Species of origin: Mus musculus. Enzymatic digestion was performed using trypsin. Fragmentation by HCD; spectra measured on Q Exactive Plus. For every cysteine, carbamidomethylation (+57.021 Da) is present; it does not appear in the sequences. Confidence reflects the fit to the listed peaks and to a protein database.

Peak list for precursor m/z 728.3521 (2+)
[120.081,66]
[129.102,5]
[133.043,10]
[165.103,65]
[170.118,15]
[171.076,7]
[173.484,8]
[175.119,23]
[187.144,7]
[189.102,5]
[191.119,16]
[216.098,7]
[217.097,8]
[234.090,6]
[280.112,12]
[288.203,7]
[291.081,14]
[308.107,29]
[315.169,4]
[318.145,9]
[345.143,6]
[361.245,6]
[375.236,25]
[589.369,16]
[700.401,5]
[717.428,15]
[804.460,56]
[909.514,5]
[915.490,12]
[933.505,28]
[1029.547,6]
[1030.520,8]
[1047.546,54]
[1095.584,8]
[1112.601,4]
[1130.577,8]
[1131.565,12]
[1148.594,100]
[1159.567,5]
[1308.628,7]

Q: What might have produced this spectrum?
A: FCTNESQK[hydroxyisobutyryl]SLR, probability 90%

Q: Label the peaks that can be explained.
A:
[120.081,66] [F immonium]
[129.102,5] [unassigned]
[133.043,10] [C(cam) immonium]
[165.103,65] [unassigned]
[170.118,15] [unassigned]
[171.076,7] [unassigned]
[173.484,8] [unassigned]
[175.119,23] [y1]
[187.144,7] [unassigned]
[189.102,5] [unassigned]
[191.119,16] [unassigned]
[216.098,7] [internal TN]
[217.097,8] [unassigned]
[234.090,6] [unassigned]
[280.112,12] [a2]
[288.203,7] [y2]
[291.081,14] [unassigned]
[308.107,29] [b2]
[315.169,4] [unassigned]
[318.145,9] [unassigned]
[345.143,6] [internal TNE]
[361.245,6] [unassigned]
[375.236,25] [y3]
[589.369,16] [y4]
[700.401,5] [y5-NH3]
[717.428,15] [y5]
[804.460,56] [y6]
[909.514,5] [unassigned]
[915.490,12] [y7-H2O]
[933.505,28] [y7]
[1029.547,6] [unassigned]
[1030.520,8] [y8-NH3]
[1047.546,54] [y8]
[1095.584,8] [unassigned]
[1112.601,4] [unassigned]
[1130.577,8] [y9-H2O]
[1131.565,12] [y9-NH3]
[1148.594,100] [y9]
[1159.567,5] [unassigned]
[1308.628,7] [y10]